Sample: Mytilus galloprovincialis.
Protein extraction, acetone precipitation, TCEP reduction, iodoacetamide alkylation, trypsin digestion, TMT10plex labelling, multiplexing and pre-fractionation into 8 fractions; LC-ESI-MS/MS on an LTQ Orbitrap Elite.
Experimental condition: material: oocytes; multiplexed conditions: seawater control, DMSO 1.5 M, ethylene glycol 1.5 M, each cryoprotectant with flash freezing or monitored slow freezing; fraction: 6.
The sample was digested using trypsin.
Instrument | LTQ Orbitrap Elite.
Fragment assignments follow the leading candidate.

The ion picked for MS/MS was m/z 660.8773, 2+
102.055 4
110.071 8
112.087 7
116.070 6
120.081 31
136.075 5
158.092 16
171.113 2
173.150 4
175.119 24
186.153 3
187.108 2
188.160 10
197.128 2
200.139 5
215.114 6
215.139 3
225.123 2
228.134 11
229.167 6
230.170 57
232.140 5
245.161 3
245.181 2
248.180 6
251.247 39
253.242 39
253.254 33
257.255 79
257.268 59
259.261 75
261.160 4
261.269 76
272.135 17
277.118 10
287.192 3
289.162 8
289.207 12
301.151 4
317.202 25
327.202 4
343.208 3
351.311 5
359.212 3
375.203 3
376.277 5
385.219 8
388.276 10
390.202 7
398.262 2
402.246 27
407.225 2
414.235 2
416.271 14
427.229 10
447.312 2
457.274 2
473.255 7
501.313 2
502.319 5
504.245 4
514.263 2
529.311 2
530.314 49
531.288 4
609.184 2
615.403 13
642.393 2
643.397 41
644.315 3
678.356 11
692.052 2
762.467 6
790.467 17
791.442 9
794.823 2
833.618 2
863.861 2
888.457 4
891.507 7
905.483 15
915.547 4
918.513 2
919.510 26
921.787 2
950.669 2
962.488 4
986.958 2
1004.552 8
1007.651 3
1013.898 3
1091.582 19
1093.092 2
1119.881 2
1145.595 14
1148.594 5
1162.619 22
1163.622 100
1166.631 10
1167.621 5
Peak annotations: 175.119 is y1; 232.140 is y2; 289.162 is y3; 402.246 is y4; 531.288 is y5; 678.356 is y6; 791.442 is y7; 905.483 is y8; 1004.552 is y9; 317.202 is b1; 416.271 is b2; 530.314 is b3; 643.397 is b4; 790.467 is b5; 919.510 is b6; 158.092 is y1-NH3; 215.114 is y2-NH3; 272.135 is y3-NH3; 385.219 is y4-NH3; 514.263 is y5-NH3; 888.457 is y8-NH3; 398.262 is b2-H2O; 289.207 is a1; 388.276 is a2; 502.319 is a3; 615.403 is a4; 762.467 is a5; 228.134 is int(LGG); 327.202 is int(VNL); 375.203 is int(NLF); 390.202 is int(LFE); 504.245 is int(NLFE); 102.055 is imm(E); 112.087 is imm(R-NH3); 120.081 is imm(F); 230.170 is cleaved tag
Proposed peptides: {"(tmt)-SVNLFELGGR": "almost certain"}
PTMs: a TMT 6/10/11-plex tag on the N-terminus | Matched intensity: 40% | From protein: Vitellogenin domain-containing protein (MGAL_10B068583, A0A8B6DJL7) | Protein positions: 548-557 | Taxon: Mytilus galloprovincialis | Measured neutral mass: 1319.740 Da | Termini: one end was not made by the enzyme